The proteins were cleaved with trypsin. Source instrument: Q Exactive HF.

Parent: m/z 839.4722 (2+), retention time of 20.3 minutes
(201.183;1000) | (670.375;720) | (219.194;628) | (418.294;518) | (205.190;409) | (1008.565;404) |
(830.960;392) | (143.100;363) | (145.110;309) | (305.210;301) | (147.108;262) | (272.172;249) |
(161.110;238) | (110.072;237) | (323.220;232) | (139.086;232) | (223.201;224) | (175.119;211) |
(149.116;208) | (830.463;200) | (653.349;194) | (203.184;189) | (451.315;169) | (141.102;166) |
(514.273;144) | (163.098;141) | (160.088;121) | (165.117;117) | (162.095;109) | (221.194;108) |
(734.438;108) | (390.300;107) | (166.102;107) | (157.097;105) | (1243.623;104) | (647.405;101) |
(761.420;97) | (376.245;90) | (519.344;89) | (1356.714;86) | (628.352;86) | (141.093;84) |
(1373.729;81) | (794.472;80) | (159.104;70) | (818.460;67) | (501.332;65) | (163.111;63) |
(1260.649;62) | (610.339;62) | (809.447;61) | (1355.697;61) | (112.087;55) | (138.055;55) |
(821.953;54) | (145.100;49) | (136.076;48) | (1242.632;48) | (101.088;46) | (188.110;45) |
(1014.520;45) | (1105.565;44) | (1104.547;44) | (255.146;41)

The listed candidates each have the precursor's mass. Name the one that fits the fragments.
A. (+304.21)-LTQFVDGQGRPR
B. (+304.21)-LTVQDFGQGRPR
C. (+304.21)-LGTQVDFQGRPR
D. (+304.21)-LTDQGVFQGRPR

A
b and y ion matches: 9 for A, 7 for B, 4 for C and 5 for D.

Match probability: 99%
Fragment assignments: 112.087 [imm(R-NH3)], 175.119 [y(1)], 255.146 [y(2)-NH3], 272.172 [y(2)], 390.300 [a(1)], 418.294 [b(1)], 501.332 [b(2)-H2O], 519.344 [b(2)], 647.405 [b(3)], 653.349 [y(6)-NH3], 670.375 [y(6)], 794.472 [b(4)], 830.463 [precursor-H2O^2+], 830.960 [precursor-NH3^2+], 1008.565 [b(6)], 1014.520 [y(9)-NH3], 1242.632 [y(11)-H2O], 1243.623 [y(11)-NH3], 1260.649 [y(11)]